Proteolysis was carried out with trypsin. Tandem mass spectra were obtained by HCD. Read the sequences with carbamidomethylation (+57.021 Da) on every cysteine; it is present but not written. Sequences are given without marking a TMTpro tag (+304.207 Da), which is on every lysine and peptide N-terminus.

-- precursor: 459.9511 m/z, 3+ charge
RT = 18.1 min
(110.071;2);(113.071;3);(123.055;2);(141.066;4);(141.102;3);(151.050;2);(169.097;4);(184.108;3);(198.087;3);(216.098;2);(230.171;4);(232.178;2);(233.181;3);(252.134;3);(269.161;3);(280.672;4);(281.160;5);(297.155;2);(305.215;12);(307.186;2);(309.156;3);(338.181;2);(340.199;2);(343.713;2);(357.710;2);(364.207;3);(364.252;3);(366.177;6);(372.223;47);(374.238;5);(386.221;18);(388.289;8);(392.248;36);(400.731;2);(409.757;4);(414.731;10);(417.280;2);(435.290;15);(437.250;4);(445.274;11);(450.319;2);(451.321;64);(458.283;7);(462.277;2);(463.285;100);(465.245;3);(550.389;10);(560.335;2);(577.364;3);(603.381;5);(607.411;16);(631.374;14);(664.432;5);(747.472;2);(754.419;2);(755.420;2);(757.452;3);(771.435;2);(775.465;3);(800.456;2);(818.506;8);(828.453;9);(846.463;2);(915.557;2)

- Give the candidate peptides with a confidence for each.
  SAPAT(-18.01)GGVK
Probability: 90%

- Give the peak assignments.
  451.321 y1 +K; 550.389 y2 +V; 607.411 y3 +G; 664.432 y4 +G; 747.472 y5 +T(-18.01); 374.238 y5++; 818.506 y6 +A; 409.757 y6++; 915.557 y7 +P; 458.283 y7++; 392.248 b1 +S; 463.285 b2 +A; 560.335 b3 +P; 631.374 b4 +A; 771.435 b6 +T(-18.01)G; 828.453 b7 +G; 445.274 b2-H2O; 364.252 a1; 435.290 a2; 603.381 a4; 800.456 a7; 113.071 internal T(-18.01)G-CO; 123.055 internal T(-18.01)G-H2O; 141.066 internal T(-18.01)G; 141.102 internal AP-CO; 169.097 internal AP; 198.087 internal T(-18.01)GG; 252.134 internal PAT(-18.01); 297.155 internal T(-18.01)GGV; 309.156 internal PAT(-18.01)G; 366.177 internal PAT(-18.01)GG; 465.245 internal PAT(-18.01)GGV; 305.215 cleaved tag

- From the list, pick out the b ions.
  b1, b2, b3, b4, b6 and b7.

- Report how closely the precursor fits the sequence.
  Theoretical m/z = 459.9497, thus error = +3.0 ppm.

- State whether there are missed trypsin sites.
  No site was missed.